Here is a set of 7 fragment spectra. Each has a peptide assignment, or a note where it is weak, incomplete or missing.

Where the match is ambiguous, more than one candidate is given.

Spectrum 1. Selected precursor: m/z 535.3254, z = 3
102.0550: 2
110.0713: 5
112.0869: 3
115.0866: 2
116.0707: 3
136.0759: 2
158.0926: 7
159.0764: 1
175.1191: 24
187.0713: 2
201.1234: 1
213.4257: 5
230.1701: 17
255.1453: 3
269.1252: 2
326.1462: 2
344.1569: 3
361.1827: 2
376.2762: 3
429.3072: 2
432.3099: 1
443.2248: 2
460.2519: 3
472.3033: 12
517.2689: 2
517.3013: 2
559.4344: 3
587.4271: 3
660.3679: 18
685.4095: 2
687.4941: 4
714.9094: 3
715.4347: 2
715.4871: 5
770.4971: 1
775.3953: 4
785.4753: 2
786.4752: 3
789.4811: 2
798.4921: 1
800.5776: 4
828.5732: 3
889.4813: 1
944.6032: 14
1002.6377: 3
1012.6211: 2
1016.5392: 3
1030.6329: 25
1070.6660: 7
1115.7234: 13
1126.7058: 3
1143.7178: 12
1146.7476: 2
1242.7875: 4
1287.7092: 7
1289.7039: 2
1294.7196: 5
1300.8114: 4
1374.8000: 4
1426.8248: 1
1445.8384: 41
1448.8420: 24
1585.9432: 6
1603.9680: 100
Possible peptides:
1. [TMT6plex]-K[TMT6plex]QLDSLRER selected as M+1 | 0.90
Theoretical neutral mass: 1601.9619 Da; Share of listed intensity explained: 33%; Measured neutral mass: 1602.954 Da (M+1 peak)
Interpreted peaks: 102.0550 is imm E | 112.0869 is imm R-NH3 | 158.0926 is y1-NH3 | 175.1191 is y1 | 230.1701 is tag ion | 472.3033 is b4++ | 559.4344 is a1 | 587.4271 is b1 | 687.4941 is a2 | 715.4871 is b2 | 775.3953 is y6 | 800.5776 is a3 | 828.5732 is b3 | 1002.6377 is a5 | 1012.6211 is b5-H2O | 1016.5392 is y8 | 1030.6329 is b5 | 1115.7234 is a6 | 1126.7058 is b6-NH3 | 1143.7178 is b6

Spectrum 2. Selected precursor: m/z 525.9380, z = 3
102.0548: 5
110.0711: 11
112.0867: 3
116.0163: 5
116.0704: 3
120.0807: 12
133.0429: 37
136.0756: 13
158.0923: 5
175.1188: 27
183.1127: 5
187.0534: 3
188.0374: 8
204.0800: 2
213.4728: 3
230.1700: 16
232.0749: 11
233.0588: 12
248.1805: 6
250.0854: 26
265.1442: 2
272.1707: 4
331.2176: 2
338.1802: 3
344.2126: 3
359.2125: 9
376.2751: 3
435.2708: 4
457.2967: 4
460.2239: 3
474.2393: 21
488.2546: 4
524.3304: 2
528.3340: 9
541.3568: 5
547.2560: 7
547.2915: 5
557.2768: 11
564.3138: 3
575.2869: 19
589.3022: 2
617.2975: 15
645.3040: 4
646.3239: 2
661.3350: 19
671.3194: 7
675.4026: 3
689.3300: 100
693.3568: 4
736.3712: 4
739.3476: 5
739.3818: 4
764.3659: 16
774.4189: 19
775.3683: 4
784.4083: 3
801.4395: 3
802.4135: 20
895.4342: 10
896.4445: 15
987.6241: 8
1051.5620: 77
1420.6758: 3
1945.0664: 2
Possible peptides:
1. [TMT6plex]-DDSVEMEIRPR | 0.90
Theoretical neutral mass: 1574.7925 Da; Share of listed intensity explained: 13%; Measured neutral mass: 1574.792 Da
Interpreted peaks: 102.0548 is imm E | 112.0867 is imm R-NH3 | 158.0923 is y1-NH3 | 175.1188 is y1 | 230.1700 is tag ion | 272.1707 is y2 | 460.2239 is b2 | 524.3304 is y4-NH3 | 541.3568 is y4 | 547.2560 is b3 | 646.3239 is b4 | 775.3683 is b5 | 784.4083 is y6-NH3 | 801.4395 is y6

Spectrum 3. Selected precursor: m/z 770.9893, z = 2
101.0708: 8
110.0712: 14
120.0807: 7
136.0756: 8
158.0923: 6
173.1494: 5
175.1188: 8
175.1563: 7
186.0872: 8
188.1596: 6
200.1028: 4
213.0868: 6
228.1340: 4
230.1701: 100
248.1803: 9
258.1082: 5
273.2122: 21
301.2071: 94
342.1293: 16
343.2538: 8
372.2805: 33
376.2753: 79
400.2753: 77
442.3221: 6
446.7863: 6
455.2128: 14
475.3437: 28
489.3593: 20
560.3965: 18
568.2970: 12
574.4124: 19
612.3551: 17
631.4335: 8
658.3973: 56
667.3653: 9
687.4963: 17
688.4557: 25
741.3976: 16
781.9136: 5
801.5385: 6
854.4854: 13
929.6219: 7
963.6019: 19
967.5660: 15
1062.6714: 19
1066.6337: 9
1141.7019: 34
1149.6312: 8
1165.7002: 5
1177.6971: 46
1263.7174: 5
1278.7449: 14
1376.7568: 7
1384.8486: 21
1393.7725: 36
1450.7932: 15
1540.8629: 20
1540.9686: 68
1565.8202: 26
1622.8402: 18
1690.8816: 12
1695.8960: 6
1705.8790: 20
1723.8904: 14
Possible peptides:
1. [TMT6plex]-AVPDEILVVK[TMT6plex] | 0.99
Theoretical neutral mass: 1539.9642 Da; Share of listed intensity explained: 55%; Measured neutral mass: 1539.964 Da
Interpreted peaks: 230.1701 is tag ion | 273.2122 is a1 | 301.2071 is b1 | 342.1293 is internal PDE | 372.2805 is a2 | 376.2753 is y1 | 400.2753 is b2 | 455.2128 is internal PDEI | 475.3437 is y2 | 568.2970 is internal PDEIL | 574.4124 is y3 | 612.3551 is b4 | 667.3653 is internal PDEILV | 687.4963 is y4 | 741.3976 is b5 | 854.4854 is b6 | 929.6219 is y6 | 967.5660 is b7 | 1066.6337 is b8 | 1141.7019 is y8 | 1165.7002 is b9 | 1540.9686 is parent

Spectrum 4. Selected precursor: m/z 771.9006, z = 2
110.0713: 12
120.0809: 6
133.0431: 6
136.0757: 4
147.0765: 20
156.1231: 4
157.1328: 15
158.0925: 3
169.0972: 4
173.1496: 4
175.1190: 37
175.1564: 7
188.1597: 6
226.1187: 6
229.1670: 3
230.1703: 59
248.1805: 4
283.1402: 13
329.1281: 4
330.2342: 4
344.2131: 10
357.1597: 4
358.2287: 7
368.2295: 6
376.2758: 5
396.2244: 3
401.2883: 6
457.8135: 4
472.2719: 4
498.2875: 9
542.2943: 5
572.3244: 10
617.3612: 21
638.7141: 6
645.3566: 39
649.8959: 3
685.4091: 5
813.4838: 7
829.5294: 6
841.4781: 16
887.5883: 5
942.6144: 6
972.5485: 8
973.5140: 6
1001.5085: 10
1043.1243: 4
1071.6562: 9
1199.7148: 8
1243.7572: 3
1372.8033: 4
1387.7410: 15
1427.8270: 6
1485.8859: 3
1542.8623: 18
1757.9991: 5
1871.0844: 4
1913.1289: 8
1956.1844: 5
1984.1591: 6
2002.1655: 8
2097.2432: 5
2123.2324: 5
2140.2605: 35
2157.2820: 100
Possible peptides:
1. [TMT6plex]-GGPGFPVC[Carbamidomethyl]PAGGIQ | 0.80
Measured neutral mass: 1541.787 Da
Interpreted peaks: 120.0809 is imm F | 133.0431 is imm C(cam) | 147.0765 is y1 | 230.1703 is tag ion | 344.2131 is b2 | 498.2875 is b4 | 542.2943 is y6 | 617.3612 is a5 | 645.3566 is b5 | 813.4838 is a7 | 841.4781 is b7 | 973.5140 is a8 | 1001.5085 is b8

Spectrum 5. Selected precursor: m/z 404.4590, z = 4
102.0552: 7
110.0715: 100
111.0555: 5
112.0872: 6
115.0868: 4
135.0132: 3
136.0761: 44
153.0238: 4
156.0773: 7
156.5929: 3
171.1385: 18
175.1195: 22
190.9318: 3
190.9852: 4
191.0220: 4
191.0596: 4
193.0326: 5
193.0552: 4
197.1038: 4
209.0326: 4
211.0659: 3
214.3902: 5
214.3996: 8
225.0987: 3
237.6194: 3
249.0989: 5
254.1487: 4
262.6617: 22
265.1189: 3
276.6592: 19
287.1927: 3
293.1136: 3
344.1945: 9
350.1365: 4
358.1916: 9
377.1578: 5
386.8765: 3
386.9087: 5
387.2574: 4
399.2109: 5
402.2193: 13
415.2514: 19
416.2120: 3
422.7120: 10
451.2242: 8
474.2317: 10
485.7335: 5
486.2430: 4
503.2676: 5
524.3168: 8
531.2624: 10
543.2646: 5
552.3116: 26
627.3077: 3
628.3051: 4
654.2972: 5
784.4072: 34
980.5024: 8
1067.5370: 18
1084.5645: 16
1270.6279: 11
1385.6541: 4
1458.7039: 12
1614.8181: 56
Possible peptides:
1. [TMT6plex]-DGESGRPGRP[Oxidation]GER | 0.70
Measured neutral mass: 1613.807 Da
Interpreted peaks: 102.0552 is imm E | 112.0872 is imm R-NH3 | 175.1195 is y1 | 237.6194 is y4++ | 402.2193 is b2 | 416.2120 is b6++ | 474.2317 is y4 | 503.2676 is a3 | 531.2624 is b3 | 627.3077 is y12-NH3++ | 784.4072 is y7 | 980.5024 is y9-NH3 | 1067.5370 is y10-NH3 | 1084.5645 is y10 | 1270.6279 is y12 | 1614.8181 is parent

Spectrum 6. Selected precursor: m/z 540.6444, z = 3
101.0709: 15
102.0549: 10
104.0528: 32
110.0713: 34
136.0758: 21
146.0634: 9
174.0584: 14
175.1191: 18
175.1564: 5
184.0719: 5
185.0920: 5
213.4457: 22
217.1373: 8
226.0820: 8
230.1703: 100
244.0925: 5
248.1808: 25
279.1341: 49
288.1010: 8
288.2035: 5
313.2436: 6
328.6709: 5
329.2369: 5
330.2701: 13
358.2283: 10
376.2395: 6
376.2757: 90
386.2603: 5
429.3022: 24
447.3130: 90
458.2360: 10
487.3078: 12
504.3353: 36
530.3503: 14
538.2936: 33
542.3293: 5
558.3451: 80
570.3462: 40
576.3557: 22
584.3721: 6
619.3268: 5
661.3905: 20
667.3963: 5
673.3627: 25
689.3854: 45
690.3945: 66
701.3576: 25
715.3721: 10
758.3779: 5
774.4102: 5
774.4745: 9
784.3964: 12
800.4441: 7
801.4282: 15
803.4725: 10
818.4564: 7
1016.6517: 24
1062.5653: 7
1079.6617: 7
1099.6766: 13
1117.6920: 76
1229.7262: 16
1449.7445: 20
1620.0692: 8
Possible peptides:
1. K[TMT6plex]AEMLQNEAK[TMT6plex] | 0.85
2. [TMT6plex]-KAEMLQNEAK[TMT6plex] | 0.10
The peaks do not settle the modification site.
Theoretical neutral mass: 1618.9118 Da; Share of listed intensity explained: 48%; Measured neutral mass: 1618.911 Da
Interpreted peaks (best match): 101.0709 is imm Q | 102.0549 is imm E | 104.0528 is imm M | 230.1703 is tag ion | 330.2701 is a1 | 376.2757 is y1 | 429.3022 is b2 | 447.3130 is y2 | 530.3503 is a3 | 558.3451 is b3 | 576.3557 is y3 | 661.3905 is a4 | 689.3854 is b4 | 690.3945 is y4 | 800.4441 is y5-H2O | 801.4282 is y5-NH3 | 818.4564 is y5

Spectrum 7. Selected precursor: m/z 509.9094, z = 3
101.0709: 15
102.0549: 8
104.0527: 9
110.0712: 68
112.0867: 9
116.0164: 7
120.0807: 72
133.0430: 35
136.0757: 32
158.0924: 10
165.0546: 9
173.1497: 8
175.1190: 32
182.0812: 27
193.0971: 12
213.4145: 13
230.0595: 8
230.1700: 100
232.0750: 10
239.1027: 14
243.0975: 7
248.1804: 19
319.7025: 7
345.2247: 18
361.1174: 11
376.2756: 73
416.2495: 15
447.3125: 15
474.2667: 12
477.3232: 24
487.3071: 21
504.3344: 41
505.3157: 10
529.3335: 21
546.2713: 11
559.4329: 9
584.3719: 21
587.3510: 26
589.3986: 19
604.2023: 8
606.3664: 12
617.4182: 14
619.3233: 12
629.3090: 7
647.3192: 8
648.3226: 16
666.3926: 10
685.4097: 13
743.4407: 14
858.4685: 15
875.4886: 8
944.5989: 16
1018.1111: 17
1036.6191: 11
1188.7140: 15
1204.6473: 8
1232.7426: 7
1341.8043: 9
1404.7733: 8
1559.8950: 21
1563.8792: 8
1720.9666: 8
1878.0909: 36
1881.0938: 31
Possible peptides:
1. C[Carbamidomethyl]AEENC[Carbamidomethyl]FIQK[TMT6plex] | 0.99
Theoretical neutral mass: 1526.7060 Da; Share of listed intensity explained: 34%; Measured neutral mass: 1526.706 Da
Interpreted peaks: 101.0709 is imm Q | 102.0549 is imm E | 120.0807 is imm F | 133.0430 is a1 | 230.1700 is tag ion | 232.0750 is b2 | 361.1174 is b3 | 376.2756 is y1 | 487.3071 is y2-NH3 | 504.3344 is y2 | 604.2023 is b5 | 617.4182 is y3

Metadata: Species: Homo sapiens. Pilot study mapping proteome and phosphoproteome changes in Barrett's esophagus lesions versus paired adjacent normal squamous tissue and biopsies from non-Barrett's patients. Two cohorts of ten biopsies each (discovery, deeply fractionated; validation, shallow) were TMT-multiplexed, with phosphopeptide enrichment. Digestion protease: trypsin. These spectra were measured on Q Exactive HF-X. Fragment m/z values are singly charged equivalents where a charge could be assigned, and as recorded otherwise.